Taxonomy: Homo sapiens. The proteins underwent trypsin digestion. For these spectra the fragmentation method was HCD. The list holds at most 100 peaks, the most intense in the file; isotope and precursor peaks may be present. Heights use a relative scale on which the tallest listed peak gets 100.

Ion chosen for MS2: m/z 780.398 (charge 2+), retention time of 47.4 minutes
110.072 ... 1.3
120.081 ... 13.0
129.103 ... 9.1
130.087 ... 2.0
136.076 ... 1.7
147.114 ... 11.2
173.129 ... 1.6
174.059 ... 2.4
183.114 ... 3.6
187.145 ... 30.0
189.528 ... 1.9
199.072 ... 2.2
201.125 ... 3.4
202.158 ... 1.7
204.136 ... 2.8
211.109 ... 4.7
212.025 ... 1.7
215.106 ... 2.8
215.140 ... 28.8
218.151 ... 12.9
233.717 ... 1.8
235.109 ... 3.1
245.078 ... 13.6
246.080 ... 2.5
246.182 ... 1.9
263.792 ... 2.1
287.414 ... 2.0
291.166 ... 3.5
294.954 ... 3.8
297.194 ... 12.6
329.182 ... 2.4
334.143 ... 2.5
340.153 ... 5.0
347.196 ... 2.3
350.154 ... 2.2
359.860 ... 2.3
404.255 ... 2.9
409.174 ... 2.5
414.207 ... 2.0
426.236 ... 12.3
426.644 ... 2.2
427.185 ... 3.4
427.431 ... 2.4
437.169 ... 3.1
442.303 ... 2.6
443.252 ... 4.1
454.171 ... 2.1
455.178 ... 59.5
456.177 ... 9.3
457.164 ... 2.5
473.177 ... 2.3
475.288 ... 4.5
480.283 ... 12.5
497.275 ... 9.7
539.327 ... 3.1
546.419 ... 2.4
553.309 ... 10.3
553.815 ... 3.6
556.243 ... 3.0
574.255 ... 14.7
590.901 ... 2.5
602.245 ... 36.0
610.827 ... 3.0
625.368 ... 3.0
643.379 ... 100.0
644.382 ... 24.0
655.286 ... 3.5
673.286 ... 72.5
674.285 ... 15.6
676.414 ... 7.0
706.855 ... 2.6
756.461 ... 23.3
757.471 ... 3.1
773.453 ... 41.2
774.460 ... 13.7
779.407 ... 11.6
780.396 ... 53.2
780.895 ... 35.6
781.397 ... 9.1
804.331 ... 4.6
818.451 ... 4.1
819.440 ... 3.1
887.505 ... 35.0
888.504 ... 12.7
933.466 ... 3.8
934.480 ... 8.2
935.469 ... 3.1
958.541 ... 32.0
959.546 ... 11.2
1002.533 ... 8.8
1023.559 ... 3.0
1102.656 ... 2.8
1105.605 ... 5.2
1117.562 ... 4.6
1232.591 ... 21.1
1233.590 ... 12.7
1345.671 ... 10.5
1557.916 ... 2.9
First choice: (-17.03)-QVEDFAMIPAKEAK 99%
Modifications: cyclisation to pyroglutamate on the N-terminus
Elemental formula: C70H110N16O22S
Calculated monoisotopic mass: 1558.7701 Da
Share of listed intensity explained: 68%
Bond coverage: 11 of 13
Source protein: DNA-directed RNA polymerase III subunit RPC3 (POLR3C, Q9BUI4)
Position in protein: 379-392
Observed mass: 1558.781 Da
Fragment assignments:
643.38	y6
673.29	b6
455.18	b4
780.40	precursor^2
602.25	b5
780.90	precursor^2 13C
887.51	y8
958.54	y9
644.38	y6 13C
756.46	y7
674.29	b6 13C
574.26	a5
245.08	internal ED
120.08	Imm-F
218.15	y2
888.50	y8 13C
297.19	internal PAK
426.24	internal PAKE
147.11	y1
959.55	y9 13C
553.31	y10^2
497.28	internal PAKEA
781.40	precursor^2 13C2
129.10	y1-18
1105.61	y10
340.15	b3
211.11	b2
804.33	b7
475.29	y4
553.82	y10^2 13C
183.11	a2
427.19	a4
201.13	y2-17
437.17	b4-18
610.83	y11^2
625.37	y6-18
334.14	internal DFA
246.08	internal ED 13C
329.18	y3-18
347.20	y3
350.15	internal FAM
130.09	y1-17